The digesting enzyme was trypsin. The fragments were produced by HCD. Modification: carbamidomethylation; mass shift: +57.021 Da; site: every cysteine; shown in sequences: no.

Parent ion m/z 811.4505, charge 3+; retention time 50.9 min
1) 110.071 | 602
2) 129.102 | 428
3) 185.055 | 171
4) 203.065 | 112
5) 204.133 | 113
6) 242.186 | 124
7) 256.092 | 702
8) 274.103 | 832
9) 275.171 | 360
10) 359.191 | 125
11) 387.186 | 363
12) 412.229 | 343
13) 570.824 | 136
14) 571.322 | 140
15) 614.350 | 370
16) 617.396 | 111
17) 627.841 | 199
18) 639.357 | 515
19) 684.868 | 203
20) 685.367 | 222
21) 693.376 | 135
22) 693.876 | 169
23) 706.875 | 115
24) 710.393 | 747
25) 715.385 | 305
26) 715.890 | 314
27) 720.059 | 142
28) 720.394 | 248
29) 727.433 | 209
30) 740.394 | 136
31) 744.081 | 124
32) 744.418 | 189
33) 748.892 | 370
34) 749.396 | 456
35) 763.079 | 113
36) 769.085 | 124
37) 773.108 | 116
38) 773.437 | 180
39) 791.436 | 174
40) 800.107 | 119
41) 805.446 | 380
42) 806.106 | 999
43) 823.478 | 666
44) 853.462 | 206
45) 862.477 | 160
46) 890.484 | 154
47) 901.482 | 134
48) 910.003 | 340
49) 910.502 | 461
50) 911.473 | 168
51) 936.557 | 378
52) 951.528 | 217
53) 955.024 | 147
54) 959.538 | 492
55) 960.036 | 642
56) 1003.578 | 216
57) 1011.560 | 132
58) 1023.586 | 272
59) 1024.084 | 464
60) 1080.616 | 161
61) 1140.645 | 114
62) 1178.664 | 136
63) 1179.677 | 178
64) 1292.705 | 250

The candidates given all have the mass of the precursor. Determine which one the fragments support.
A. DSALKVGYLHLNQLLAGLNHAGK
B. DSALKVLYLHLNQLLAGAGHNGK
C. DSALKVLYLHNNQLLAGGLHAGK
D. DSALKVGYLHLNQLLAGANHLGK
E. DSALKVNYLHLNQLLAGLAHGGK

C

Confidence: 99%
Marked peaks:
H immonium 110.071
y1-18 129.102
b2-18 185.055
b2 203.065
y2 204.133
int. LK 242.186
b3-18 256.092
b3 274.103
y3 275.171
a4 359.191
b4 387.186
y4 412.229
b10^2 570.824
b10^2 M+1 571.322
b6 614.350
b11^2 627.841
y7 639.357
b12^2 684.868
b12^2 M+1 685.367
y8-17 693.376
y14-17^2 706.875
y8 710.393
y14^2 715.385
y14^2 M+1 715.890
b7 727.433
b13^2 748.892
b13^2 M+1 749.396
y22^3 773.108
y22^3 M+1 773.437
b14^2 805.446
y9 823.478
y16^2 853.462
b8 890.484
y17-17^2 901.482
y17^2 910.003
y17^2 M+1 910.502
y10 936.557
y18^2 959.538
y18^2 M+1 960.036
b9 1003.578
y19^2 1023.586
y19^2 M+1 1024.084
b10 1140.645
y12 1178.664
y12 M+1 1179.677
y13 1292.705